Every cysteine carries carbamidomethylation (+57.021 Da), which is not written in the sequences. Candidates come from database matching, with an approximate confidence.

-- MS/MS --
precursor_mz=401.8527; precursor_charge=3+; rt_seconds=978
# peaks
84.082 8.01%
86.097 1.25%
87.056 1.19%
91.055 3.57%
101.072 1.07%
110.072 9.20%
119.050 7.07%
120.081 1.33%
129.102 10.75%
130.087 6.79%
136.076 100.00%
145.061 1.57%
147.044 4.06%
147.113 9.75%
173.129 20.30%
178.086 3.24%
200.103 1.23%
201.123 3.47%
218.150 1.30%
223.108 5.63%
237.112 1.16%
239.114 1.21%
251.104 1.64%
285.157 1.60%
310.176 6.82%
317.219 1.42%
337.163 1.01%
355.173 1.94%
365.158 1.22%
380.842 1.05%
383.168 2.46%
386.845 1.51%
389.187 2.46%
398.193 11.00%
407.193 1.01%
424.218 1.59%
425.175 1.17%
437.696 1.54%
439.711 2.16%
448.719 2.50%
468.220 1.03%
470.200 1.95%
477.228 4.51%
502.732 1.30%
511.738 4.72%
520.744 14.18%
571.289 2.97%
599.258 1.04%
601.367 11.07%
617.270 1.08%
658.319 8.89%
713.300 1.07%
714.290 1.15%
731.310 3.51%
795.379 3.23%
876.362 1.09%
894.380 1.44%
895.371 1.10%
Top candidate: YSGTHSFNYK
Confidence: 99%
Modified residues: none
Formula: C55H74N14O17
Calculated mass: 1202.5356 Da
Intensity explained: 74%
Taxon: Photorhabdus laumondii
Observed mass: 1202.536 Da
Residues whose order the peaks leave open: none
Peaks accounted for: 147.113: y1; 310.176: y2; 424.218: y3; 571.289: y4; 658.319: y5; 795.379: y6; 398.193: y6²⁺; 448.719: y7²⁺; 477.228: y8²⁺; 520.744: y9²⁺; 251.104: b2; 894.380: b8; 129.102: y1-H2O; 130.087: y1-NH3; 407.193: y3-NH3; 389.187: y6-H2O²⁺; 439.711: y7-H2O²⁺; 468.220: y8-H2O²⁺; 511.738: y9-H2O²⁺; 876.362: b8-H2O; 223.108: a2; 145.061: internal SG; 239.114: internal TH; 383.168: internal SGTH; 84.082: immonium K-NH3; 87.056: immonium N; 110.072: immonium H; 120.081: immonium F; 136.076: immonium Y; 895.371: b8+i

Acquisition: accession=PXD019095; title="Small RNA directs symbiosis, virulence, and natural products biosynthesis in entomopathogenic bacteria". The material is from Photorhabdus laumondii. Cleavage enzyme: trypsin. Measured on Q Exactive.